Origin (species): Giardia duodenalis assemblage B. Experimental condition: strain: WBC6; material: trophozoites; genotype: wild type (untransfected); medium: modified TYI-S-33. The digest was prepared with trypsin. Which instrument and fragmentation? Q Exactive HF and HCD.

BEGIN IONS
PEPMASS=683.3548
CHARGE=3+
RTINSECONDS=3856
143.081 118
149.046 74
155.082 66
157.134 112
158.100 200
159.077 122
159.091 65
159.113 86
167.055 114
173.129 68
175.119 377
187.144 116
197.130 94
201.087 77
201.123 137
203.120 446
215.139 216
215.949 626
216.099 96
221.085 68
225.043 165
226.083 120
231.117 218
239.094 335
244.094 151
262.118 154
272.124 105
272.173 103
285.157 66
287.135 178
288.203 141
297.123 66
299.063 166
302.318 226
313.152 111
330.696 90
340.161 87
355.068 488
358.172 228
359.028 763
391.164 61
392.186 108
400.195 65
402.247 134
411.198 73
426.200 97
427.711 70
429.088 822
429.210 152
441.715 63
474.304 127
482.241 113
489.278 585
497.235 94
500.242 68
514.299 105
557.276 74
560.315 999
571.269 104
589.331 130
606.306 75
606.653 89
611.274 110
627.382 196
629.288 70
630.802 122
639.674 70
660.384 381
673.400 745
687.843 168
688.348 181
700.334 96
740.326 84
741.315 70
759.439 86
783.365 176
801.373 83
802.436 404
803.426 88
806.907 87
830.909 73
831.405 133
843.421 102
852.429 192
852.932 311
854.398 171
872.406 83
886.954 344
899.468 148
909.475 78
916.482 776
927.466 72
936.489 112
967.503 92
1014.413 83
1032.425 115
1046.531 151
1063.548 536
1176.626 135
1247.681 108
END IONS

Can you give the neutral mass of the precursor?
Applying (m/z − 1.00728) × 3 yields 2047.043 Da.

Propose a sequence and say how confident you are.
ASQAAAEATALFNELASNLR (very strong, 99%)

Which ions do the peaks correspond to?
560.315  y5
916.482  y8
673.400  y6
489.278  y4
1063.548  y9
802.436  y7
175.119  y1
358.172  b4
287.135  b3
783.365  b9-H2O
854.398  b10-H2O
429.210  b5
1046.531  y9-NH3
899.468  y8-NH3
288.203  y2
1176.626  y10
402.247  y3
159.077  b2
482.241  b6-H2O
936.489  y18-H2O^2
611.274  b7-H2O
1247.681  y11
272.124  int(AAE)
700.334  b8
340.161  b4-H2O
801.373  b9
872.406  b10
411.198  b5-H2O
629.288  b7
500.242  b6
391.164  int(FNE)

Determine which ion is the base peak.
What appears at m/z 560.315 is y5, namely the last 5 residues (ASNLR), charge 1+.

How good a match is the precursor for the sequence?
Calculated m/z: 683.3518; error: +4.5 ppm.